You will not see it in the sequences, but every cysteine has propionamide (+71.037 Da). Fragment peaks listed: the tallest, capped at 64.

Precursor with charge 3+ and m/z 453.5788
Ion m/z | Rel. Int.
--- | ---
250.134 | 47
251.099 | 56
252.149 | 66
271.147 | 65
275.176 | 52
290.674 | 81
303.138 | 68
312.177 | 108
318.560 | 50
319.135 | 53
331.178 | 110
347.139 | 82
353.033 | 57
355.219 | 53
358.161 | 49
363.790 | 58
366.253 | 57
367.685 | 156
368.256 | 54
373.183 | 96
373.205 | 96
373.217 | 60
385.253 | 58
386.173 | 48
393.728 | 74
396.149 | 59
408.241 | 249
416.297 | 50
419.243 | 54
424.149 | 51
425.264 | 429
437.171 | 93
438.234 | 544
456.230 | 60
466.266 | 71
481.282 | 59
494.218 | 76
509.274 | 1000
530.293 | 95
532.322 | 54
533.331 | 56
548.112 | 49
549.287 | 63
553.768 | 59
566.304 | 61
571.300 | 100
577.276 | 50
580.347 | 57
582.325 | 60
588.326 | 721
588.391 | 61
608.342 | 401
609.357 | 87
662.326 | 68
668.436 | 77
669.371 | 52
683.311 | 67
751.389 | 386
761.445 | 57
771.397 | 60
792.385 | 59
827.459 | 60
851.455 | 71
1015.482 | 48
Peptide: QVLD(-h2o)AVYYLHR [likely]
Peak labels: 509.274 is b5 | 588.326 is y4 | 438.234 is b4 | 425.264 is y3 | 608.342 is b6 | 751.389 is y5 | 408.241 is y3-NH3 | 367.685 is y5-NH3²⁺ | 312.177 is y2 | 571.300 is y4-NH3 | 566.304 is y9²⁺ | 771.397 is b7 | 580.347 is a6 | 577.276 is int. YYLH

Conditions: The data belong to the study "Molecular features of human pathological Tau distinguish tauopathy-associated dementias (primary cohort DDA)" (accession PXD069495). The origin of the sample is Homo sapiens. Conditions of this sample: material: cerebral cortex; clinical group: chronic traumatic encephalopathy; extract: sarkosyl-insoluble fraction. Protease for the digest: trypsin. Measured on timsTOF Pro.